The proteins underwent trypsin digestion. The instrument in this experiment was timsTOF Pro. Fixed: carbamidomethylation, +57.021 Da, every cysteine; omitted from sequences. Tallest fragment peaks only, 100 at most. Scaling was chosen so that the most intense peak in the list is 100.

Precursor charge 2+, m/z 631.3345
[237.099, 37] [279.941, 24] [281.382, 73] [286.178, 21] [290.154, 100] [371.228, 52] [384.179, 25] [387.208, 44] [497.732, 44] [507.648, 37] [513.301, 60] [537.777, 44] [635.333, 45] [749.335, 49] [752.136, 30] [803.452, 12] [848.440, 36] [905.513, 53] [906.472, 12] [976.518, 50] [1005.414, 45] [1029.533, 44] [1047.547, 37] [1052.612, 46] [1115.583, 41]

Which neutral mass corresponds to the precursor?
That works out to 1260.654 Da: (m/z − 1.00728) × 2.

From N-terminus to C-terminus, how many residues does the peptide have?
The peptide has 12 residues.

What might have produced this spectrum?
TLAAGVNPIDYK 0.99

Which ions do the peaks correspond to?
  635.333 y5
  848.440 y7
  976.518 y9
  1047.547 y10
  286.178 b3
  513.301 b6
  1115.583 b11
  1029.533 y10-18

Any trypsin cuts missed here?
Missed cleavages: none.

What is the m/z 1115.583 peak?
It is b11 at m/z 1115.583: the first 11 residues (TLAAGVNPIDY), charge 1+.

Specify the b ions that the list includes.
b3, b6 and b11.

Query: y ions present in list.
y5, y7, y9 and y10.